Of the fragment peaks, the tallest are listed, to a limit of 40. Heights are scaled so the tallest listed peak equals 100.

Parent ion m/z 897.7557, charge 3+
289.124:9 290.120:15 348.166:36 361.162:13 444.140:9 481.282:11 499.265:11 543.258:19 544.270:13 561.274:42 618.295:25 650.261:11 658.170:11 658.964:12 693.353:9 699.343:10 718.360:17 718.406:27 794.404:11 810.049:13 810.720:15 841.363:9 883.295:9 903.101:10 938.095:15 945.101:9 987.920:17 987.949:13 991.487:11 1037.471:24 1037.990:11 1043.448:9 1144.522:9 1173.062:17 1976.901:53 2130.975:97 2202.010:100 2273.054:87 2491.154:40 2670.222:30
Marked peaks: y17^2 = 987.949, y18^2 = 1037.471, y19 = 2130.975, y20 = 2202.010, y21 = 2273.054, y23 = 2491.154, b6 = 561.274, b7 = 618.295, b6-18 = 543.258, b8-18 = 699.343
Possible sequences: {"SIM[+15.9949]AAAGVPVVEGYHGEDQSDQC[+71.0371]LK": 0.90}
Theoretical neutral mass: 2690.2316 Da
Precursor error: +5.1 ppm
Bond coverage: 6 of 24
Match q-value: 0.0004
From protein: Methylcrotonoyl-CoA carboxylase subunit alpha, mitochondrial (MCCC1, Q96RQ3)
Protein positions: 168-192
Organism: Homo sapiens
Neutral mass: 2690.245 Da

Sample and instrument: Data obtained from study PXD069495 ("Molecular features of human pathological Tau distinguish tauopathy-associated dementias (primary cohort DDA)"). The sample material stems from Homo sapiens. Experimental condition: material: cerebral cortex; clinical group: chronic traumatic encephalopathy; extract: sarkosyl-insoluble fraction. Enzymatic digestion was performed using trypsin. The instrument in this experiment was timsTOF Pro.